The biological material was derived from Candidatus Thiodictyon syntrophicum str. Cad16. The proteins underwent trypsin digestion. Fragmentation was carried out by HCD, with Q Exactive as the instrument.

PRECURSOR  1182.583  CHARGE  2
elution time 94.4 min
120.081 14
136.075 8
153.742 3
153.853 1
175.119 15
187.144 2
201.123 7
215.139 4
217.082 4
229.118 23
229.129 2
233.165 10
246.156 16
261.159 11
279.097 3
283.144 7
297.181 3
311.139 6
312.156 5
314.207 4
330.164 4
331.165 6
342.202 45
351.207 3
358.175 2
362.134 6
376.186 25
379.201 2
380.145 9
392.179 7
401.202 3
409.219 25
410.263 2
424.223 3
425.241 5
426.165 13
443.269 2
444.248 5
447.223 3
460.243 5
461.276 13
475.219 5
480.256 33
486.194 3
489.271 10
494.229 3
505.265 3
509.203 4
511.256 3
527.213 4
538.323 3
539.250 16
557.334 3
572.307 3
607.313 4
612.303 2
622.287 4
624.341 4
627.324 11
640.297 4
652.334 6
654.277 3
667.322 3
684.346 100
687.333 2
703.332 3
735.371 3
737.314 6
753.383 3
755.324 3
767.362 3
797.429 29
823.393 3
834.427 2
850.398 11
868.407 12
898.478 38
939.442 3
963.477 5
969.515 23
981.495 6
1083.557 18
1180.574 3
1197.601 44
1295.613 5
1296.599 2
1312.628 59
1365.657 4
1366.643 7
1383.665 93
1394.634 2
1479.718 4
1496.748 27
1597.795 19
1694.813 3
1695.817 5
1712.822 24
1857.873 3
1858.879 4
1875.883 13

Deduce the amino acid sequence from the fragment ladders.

Precursor at m/z 1182.583 and 2+, hence neutral mass 2363.151 Da.

y series, C-terminal end first, starting from the mass of water plus a proton (19.018):
y1 175.119: +156.101 = R
y2 246.156: +71.037 = A
y3 409.219: +163.063 = Y
y4 480.256: +71.037 = A
y5 627.324: +147.068 = F
y6 684.346: +57.022 = G
y7 797.429: +113.083 = L/I
y8 898.478: +101.049 = T
y9 969.515: +71.037 = A
y10 1083.557: +114.042 = N
y11 1197.601: +114.044 = N
y12 1312.628: +115.027 = D
y13 1383.665: +71.037 = A
y14 1496.748: +113.083 = L/I
y15 1597.795: +101.047 = T
y16 1712.822: +115.027 = D
y17 1875.883: +163.061 = Y
MH+ minus the last y ion: 488.28 = a stretch of undetermined residues

The b series goes from the N-terminus, and its starting value is a proton (1.007):
b2 229.118: +228.111 = a gap, perhaps D + L/I, or E + V, or M + P
b3 342.202: +113.084 = L/I
b4 489.271: +147.069 = F
b5 652.334: +163.063 = Y
b6 767.362: +115.028 = D
b7 868.407: +101.045 = T
b8 981.495: +113.088 = L/I

Putting the steps together: [gap 228.111]LFYDTLADNNATLGFAYAR. This is not a full sequence. Mass does not tell L from I, so L stands for either.

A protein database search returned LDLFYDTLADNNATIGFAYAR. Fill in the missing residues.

228.111 = LD (calculated 228.111)
Calculated mass 2363.143 Da; observed 2363.151 Da.

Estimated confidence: near certain
Annotated peaks:
684.346	y6
1383.665	y13
1312.628	y12
342.202	b3
1197.601	y11
898.478	y8
480.256	y4
797.429	y7
1496.748	y14
376.186	int(DLF)
409.219	y3
1712.822	y16
229.118	b2
969.515	y9
1597.795	y15
1083.557	y10
539.250	int(DLFY)
246.156	y2
175.119	y1
120.081	F immonium
461.276	a4
1875.883	y17
426.165	int(FYD)
868.407	b7
627.324	y5
850.398	b7-H2O
261.159	int(LF)
489.271	b4
233.165	int(LF-CO)
380.145	int(YDT)
136.075	Y immonium
1366.643	y13-NH3
283.144	int(FY-CO)
201.123	a2
311.139	int(FY)
362.134	int(YDT-H2O)
981.495	b8
652.334	b5
963.477	b8-H2O
1695.817	y16-H2O isotope
312.156	int(DTL-H2O)
624.341	a5
1479.718	y14-NH3
330.164	int(DTL)
1858.879	y17-H2O isotope
217.082	int(DT)
215.139	int(TL)
1365.657	y13-H2O
527.213	int(FYDT)
314.207	a3
279.097	int(YD)
1694.813	y16-H2O
1180.574	y11-NH3
424.223	int(LFY)
767.362	b6
1857.873	y17-H2O
667.322	y6-NH3
401.202	int(DTLA)
187.144	int(TL-CO)
229.129	y2-NH3